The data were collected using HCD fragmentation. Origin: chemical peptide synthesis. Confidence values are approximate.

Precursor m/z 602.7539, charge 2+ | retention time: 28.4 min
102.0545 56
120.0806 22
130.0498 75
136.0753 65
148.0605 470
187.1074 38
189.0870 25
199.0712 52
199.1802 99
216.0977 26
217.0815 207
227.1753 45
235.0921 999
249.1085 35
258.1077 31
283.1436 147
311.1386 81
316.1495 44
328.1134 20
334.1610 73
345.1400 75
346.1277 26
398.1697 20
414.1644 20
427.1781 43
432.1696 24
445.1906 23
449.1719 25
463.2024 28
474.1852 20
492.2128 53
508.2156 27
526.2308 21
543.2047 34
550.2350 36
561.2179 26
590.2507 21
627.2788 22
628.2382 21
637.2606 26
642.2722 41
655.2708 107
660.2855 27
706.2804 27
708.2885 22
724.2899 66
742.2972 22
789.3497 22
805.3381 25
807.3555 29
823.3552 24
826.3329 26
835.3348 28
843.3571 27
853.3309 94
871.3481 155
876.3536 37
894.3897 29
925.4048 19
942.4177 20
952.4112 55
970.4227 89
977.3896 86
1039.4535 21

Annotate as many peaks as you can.
235.0921  y2
148.0605  y1
217.0815  y2-H2O
871.3481  b7
283.1436  a2
655.2708  b5
853.3309  b7-H2O
970.4227  b8
311.1386  b2
130.0498  y1-H2O
345.1400  int(SQE)
334.1610  y3
724.2899  b6-H2O
136.0753  immonium Y
102.0545  immonium E
952.4112  b8-H2O
316.1495  y3-H2O
187.1074  int(VS)
876.3536  y8-H2O
550.2350  y5
258.1077  int(QE)
463.2024  y4
843.3571  a7
508.2156  b4-H2O
216.0977  int(SQ)
637.2606  b5-H2O
432.1696  int(SQES)
445.1906  y4-H2O
742.2972  b6
120.0806  immonium F
627.2788  a5
526.2308  b4
474.1852  int(QESE)
942.4177  a8
398.1697  b3

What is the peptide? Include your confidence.
YFSQESEVSE (99%)

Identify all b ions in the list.
b2, b3, b4, b5, b6, b7 and b8.

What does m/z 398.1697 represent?
m/z: 398.1697 | Ion: b3 | Description: the first 3 residues (YFS), charge 1+

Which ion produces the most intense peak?
m/z: 235.0921 | Ion: y2 | Description: the last 2 residues (SE), charge 1+

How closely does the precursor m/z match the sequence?
Computed m/z 602.7539, giving +0.1 ppm error.